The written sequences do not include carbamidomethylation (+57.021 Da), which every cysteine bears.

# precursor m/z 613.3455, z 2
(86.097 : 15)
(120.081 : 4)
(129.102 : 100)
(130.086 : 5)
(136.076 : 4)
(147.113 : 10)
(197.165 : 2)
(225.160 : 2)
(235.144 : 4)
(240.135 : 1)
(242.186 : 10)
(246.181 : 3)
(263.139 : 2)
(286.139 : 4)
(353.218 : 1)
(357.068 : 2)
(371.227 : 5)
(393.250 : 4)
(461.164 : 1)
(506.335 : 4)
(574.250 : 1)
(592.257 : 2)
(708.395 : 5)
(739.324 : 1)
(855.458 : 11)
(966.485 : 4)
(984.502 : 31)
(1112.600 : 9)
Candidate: LKEFSDLFVK
Est. probability: 99%
Mods: none
Chemical formula: C59H92N12O16
Calculated mass: 1224.6754 Da
Precursor mass error: +0.8 ppm
Bonds covered: 8 of 9
Protein's organism: Nitrososphaera viennensis
Identified fragments: [(147.113, "y(1)"), (246.181, "y(2)"), (393.250, "y(3)"), (506.335, "y(4)"), (708.395, "y(6)"), (855.458, "y(7)"), (984.502, "y(8)"), (1112.600, "y(9)"), (242.186, "b(2)"), (371.227, "b(3)"), (129.102, "y(1)-H2O"), (130.086, "y(1)-NH3"), (966.485, "y(8)-H2O"), (225.160, "b(2)-NH3"), (353.218, "b(3)-H2O"), (86.097, "immonium L/I"), (120.081, "immonium F")]

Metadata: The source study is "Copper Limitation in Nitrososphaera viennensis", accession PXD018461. The sample was obtained from Nitrososphaera viennensis EN76. Recorded for this sample: strain: EN76; material: cells; treatment: copper limitation (TETA chelator); time: 13 days; extract: TRIzol protein extract. Cleaved with trypsin. What were the spectra measured on? Q Exactive Plus. Processing: isotope clusters collapsed and converted to charge 1; other peaks left as measured.